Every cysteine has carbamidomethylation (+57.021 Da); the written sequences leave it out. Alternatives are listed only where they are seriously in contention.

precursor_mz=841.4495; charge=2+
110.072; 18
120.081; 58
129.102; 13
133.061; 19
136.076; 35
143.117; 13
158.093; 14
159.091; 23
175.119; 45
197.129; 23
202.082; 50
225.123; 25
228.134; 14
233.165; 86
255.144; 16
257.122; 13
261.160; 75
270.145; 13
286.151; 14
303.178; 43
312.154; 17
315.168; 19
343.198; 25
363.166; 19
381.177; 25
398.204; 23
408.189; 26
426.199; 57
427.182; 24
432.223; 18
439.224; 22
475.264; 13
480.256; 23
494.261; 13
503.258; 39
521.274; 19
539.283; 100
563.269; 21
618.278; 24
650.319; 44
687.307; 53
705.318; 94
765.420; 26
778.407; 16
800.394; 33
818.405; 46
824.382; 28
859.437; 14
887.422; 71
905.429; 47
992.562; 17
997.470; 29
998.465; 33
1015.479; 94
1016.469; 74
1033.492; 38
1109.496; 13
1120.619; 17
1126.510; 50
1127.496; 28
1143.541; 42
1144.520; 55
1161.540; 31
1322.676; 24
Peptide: FLVDSGAQVSVVHPNL, probability 99%
PTMs: none | Chemical formula: C76H120N20O23 | Matched intensity: 23% | Bonds covered: 9 of 15 | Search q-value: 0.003 | From protein: Retroviral-like aspartic protease 1 (ASPRV1, Q53RT3) | Organism: Homo sapiens
Ion assignments:
343.198  y3
480.256  y4
765.420  y7
992.562  y9
1120.619  y11
1322.676  y13
261.160  b2
475.264  b4
818.405  b8
228.134  y2-H2O
800.394  b8-H2O
233.165  a2
315.168  int. QVS
110.072  H immonium
120.081  F immonium

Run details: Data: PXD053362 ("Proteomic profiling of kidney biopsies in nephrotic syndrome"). The sample derives from Homo sapiens. Recorded for this sample: material: laser-microdissected kidney biopsy tissue (FFPE); clinical group: idiopathic nephrotic syndrome. Proteins were proteolysed with trypsin. The fragmentation method was HCD, and the measurements were made on Orbitrap Exploris 480.